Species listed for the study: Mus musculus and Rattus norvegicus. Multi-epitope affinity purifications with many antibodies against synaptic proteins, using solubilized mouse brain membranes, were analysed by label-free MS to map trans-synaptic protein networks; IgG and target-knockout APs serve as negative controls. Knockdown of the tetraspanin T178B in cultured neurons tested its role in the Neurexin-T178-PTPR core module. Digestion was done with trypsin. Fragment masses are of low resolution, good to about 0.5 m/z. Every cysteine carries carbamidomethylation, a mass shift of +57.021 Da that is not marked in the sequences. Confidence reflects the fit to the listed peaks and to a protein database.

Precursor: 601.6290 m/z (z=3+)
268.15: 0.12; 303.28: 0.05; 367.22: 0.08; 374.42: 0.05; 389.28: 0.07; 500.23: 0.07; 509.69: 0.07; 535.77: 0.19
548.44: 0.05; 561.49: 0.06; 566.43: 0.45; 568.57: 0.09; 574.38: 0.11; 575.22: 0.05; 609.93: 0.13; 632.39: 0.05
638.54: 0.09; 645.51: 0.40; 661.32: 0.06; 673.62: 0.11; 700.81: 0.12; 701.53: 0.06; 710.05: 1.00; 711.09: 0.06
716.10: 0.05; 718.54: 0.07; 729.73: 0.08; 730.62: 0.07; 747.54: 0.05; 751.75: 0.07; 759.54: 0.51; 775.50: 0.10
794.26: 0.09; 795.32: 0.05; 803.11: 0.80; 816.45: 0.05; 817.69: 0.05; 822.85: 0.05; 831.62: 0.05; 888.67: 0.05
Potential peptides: {"[Formyl]-AVSVEAAERDWEEKR": 0.80}
Measured neutral mass: 1801.865 Da
Matched peaks: 710.05 y(11)++, 803.11 y(13)++, 759.54 y(12)++, 645.51 y(10)++, 535.77 y(13)+++, 609.93 y(9)++, 700.81 y(11)-H2O++, 268.15 b(3)-H2O, 574.38 y(8)++, 568.57 y(14)+++, 367.22 b(4)-H2O, 509.69 y(7)++, 561.49 y(4), 303.28 y(2), 374.42 y(5)++, 747.54 y(5)